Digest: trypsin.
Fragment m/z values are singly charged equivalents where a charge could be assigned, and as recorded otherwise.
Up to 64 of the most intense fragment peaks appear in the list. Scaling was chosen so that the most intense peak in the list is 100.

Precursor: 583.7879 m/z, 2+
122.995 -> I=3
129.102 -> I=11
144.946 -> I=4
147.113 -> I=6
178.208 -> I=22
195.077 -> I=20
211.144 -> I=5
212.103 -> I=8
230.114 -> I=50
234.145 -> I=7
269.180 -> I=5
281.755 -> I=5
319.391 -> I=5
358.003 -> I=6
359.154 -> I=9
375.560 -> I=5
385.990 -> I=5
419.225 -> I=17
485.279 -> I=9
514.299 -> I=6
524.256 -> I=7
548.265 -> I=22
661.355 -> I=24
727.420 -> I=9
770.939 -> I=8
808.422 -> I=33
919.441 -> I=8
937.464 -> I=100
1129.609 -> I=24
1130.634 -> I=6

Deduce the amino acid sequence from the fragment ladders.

Precursor: m/z 583.7879; charge: 2+; neutral mass: 1165.561 Da.

Stepping through the y ions from the C-terminus, beginning from water plus a proton (19.018):
y1 147.113: +128.095 = K
y2 234.145: +87.032 = S
y4 419.225: +185.080 = a gap, perhaps A + N, or G + Q
y5 548.265: +129.040 = E
y6 661.355: +113.090 = L/I
y7 808.422: +147.067 = F
y8 937.464: +129.042 = E
Delta (MH+ - last y): 229.10 = a gap, perhaps Q + T

Series: b; read from: N-terminus; start: a proton (1.007):
b2 230.114: +229.107 = a gap, perhaps Q + T
b3 359.154: +129.040 = E

Sequence with mass gaps: [229.107 Da]EFLE[185.080 Da]SK. Leu and Ile weigh the same, so both are written L.

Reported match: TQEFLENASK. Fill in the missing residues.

229.107: TQ, 229.106 by calculation
185.080: NA, 185.080 by calculation
The peptide's calculated mass is 1165.562 Da.

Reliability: 0.99
Assignments:
- 129.102: y1-H2O
- 147.113: y1
- 212.103: b2-H2O
- 230.114: b2
- 234.145: y2
- 359.154: b3
- 419.225: y4
- 524.256: y9-H2O²⁺
- 548.265: y5
- 661.355: y6
- 808.422: y7
- 937.464: y8